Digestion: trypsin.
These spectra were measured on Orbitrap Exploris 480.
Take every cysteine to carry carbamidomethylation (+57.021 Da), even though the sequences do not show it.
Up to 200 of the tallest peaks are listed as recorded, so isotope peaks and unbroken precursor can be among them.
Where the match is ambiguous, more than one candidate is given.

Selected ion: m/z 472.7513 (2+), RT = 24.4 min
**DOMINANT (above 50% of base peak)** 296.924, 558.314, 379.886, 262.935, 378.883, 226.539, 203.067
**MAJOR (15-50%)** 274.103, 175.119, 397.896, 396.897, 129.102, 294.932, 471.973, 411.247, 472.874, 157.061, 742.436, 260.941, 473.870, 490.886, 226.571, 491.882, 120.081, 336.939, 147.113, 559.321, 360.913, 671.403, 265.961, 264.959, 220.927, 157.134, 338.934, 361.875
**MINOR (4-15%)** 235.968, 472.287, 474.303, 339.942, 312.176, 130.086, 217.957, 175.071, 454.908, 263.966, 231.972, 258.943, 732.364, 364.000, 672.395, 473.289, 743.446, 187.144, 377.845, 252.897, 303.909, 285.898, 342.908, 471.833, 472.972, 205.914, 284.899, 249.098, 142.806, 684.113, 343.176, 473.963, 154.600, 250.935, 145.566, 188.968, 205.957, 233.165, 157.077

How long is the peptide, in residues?
8 residues long.

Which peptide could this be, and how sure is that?
1) SDALFVHR	99%

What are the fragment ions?
558.31 y4, 203.07 b2, 274.10 b3, 175.12 y1, 411.25 y3, 742.44 y6, 120.08 immonium F, 559.32 y4 iso1, 671.40 y5, 312.18 y2, 175.07 a2, 743.45 y6 iso1

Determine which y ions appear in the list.
y1, y2, y3, y4, y5 and y6.

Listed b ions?
b2 and b3.